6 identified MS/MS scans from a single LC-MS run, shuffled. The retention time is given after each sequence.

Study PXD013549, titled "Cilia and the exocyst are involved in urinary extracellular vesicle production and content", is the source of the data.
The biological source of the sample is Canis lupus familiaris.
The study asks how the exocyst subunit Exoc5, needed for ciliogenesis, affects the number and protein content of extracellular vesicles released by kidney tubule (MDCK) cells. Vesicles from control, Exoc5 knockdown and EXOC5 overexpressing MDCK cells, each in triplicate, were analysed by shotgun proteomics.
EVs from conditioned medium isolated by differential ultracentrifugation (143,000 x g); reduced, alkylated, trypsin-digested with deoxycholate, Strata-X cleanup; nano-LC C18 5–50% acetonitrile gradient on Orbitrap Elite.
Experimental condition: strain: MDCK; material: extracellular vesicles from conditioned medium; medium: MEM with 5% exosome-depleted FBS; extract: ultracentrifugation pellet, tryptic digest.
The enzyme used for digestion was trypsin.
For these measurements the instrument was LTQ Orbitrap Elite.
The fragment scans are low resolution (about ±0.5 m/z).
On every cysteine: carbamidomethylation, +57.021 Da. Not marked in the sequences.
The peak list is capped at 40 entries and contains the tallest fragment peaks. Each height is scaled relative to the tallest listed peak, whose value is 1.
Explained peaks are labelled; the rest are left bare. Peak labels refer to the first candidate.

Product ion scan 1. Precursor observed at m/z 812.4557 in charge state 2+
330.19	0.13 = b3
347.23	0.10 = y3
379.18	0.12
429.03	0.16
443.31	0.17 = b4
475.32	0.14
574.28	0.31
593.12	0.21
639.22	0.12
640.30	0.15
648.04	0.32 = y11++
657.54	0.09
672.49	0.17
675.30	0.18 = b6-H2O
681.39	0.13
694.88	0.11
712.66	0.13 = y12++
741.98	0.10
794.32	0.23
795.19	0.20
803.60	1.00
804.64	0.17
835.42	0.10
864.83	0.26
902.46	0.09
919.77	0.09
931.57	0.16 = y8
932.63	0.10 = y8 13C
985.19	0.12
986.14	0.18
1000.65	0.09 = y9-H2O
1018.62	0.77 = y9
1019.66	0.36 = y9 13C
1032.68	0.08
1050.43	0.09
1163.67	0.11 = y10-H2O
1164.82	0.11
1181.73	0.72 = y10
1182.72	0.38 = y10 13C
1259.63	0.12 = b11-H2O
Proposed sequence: EAEIYSKPIFVTVK (confidence 99%)
Retention time: 90.3 min

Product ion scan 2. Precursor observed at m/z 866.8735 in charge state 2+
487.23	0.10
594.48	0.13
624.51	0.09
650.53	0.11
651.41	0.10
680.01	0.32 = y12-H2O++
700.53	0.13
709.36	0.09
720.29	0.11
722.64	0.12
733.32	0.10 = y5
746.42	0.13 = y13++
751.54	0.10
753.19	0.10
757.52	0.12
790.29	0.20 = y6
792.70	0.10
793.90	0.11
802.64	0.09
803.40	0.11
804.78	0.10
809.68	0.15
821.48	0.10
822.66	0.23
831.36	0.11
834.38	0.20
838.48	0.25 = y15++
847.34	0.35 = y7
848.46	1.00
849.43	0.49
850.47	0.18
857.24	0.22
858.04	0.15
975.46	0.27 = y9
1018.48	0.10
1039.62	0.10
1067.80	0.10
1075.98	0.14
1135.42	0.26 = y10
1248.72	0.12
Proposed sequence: GALDQLCGAGGTCHCR (confidence 99%)
Retention time: 55.8 min

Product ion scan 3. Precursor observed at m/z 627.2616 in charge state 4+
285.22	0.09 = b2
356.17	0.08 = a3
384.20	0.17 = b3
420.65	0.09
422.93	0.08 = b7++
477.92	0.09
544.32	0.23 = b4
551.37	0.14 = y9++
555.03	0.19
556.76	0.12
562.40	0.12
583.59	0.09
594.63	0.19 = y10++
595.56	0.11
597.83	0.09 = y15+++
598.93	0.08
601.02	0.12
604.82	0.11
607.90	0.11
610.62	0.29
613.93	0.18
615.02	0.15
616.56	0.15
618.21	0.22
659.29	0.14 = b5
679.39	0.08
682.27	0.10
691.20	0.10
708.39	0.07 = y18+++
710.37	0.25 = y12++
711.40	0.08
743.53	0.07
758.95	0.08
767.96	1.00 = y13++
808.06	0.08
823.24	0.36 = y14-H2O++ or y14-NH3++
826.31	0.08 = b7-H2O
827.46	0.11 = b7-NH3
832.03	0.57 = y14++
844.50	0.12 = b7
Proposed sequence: RQVCDGQQDCASGEDEQHCVK (confidence 99%)
Retention time: 31.2 min

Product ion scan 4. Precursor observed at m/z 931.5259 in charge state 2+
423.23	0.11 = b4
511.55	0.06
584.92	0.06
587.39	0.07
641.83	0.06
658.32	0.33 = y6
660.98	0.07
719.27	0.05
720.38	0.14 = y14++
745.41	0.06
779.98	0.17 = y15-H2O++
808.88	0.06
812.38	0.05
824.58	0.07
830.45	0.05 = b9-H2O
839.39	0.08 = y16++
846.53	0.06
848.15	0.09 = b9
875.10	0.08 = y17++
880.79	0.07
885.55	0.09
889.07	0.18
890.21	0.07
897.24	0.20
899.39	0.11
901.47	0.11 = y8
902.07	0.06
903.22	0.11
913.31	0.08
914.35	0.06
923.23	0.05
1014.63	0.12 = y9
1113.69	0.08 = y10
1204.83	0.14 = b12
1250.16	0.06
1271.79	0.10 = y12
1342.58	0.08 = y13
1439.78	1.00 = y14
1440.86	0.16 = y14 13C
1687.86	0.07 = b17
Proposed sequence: LATHPAGTVLQDGISLIR (confidence 90%)
Retention time: 116.8 min

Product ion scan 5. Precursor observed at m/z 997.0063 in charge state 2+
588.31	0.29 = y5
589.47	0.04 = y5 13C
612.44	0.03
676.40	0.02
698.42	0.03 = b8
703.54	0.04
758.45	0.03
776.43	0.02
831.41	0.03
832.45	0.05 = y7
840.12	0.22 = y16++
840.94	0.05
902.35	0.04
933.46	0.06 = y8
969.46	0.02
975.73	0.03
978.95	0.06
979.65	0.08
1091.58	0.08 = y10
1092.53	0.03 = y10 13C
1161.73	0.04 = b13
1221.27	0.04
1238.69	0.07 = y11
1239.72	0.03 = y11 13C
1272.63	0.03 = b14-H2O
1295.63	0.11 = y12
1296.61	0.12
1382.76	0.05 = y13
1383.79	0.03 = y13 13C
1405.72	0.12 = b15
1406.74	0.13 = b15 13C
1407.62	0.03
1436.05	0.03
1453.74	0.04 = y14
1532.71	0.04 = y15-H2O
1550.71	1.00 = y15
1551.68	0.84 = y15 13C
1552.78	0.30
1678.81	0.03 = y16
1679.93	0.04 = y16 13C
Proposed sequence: GGTVKPASGFSATEDAQTLR (confidence 99%)
Retention time: 64.2 min

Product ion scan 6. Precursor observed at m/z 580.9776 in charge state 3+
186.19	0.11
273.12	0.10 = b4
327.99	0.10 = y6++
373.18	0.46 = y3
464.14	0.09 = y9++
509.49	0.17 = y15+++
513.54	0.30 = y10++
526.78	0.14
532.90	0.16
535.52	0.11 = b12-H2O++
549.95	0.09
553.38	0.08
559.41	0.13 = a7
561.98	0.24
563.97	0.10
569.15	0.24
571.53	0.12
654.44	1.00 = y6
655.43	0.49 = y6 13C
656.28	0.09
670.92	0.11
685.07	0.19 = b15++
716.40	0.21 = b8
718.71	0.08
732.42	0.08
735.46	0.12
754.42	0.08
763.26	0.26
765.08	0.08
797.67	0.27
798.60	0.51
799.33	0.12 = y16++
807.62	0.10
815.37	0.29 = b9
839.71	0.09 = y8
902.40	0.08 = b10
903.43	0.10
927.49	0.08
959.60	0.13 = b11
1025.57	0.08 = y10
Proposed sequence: GSAGGKEEVSGKPALPEK (confidence 99%)
Retention time: 38.4 min